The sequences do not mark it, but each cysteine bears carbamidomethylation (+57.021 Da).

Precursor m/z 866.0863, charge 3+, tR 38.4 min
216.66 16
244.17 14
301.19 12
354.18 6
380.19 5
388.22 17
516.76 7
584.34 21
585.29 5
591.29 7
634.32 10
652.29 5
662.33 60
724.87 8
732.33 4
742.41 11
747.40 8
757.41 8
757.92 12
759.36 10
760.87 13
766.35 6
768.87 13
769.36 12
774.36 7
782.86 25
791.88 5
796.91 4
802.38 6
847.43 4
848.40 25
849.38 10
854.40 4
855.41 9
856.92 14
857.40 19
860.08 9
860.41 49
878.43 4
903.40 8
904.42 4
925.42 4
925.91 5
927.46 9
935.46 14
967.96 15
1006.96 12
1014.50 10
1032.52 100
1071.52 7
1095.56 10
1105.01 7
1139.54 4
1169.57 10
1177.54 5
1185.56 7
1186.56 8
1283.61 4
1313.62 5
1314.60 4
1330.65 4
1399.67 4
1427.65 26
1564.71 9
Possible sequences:
* REAAYAPPASGNQNHPGMYPVSGPK	high, 99%
PTMs: none
Elemental formula: C113H170N34O35S
Theoretical neutral mass: 2595.2289 Da
Mass error: +3.2 ppm
Intensity explained: 67%
Backbone bonds with an ion: 17 of 24
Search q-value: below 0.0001
Protein: Lipoma-preferred partner homolog (Lpp, Q8BFW7)
Protein positions: 329-353
Residues the ladder does not order: R1-Y5, P8-A9, P20-V21, P24-K25
Fragment annotation:
244.17,y2
301.19,y3
388.22,y4
584.34,y6
747.40,y7
878.43,y8
935.46,y9
1032.52,y10
516.76,y10^2+
1169.57,y11
585.29,y11^2+
1283.61,y12
791.88,y15^2+
967.96,y19^2+
591.29,b5
662.33,b6
759.36,b7
380.19,b7^2+
927.46,b9
1014.50,b10
1071.52,b11
1185.56,b12
1313.62,b13
1427.65,b14
1564.71,b15
782.86,b15^2+
925.42,b18^2+
1006.96,b19^2+
1105.01,b21^2+
774.36,b15-NH3^2+
1139.54,b22-H2O^2+
1399.67,a14
860.08,precursor-H2O^3+
860.41,precursor-NH3^3+
1186.56,b12 13C

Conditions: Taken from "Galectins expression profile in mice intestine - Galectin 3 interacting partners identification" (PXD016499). Derived from Mus musculus. Experimental condition: strain: C57BL/6; material: jejunum enterocytes. The peptides come from proteins digested with trypsin. Which fragmentation method? HCD.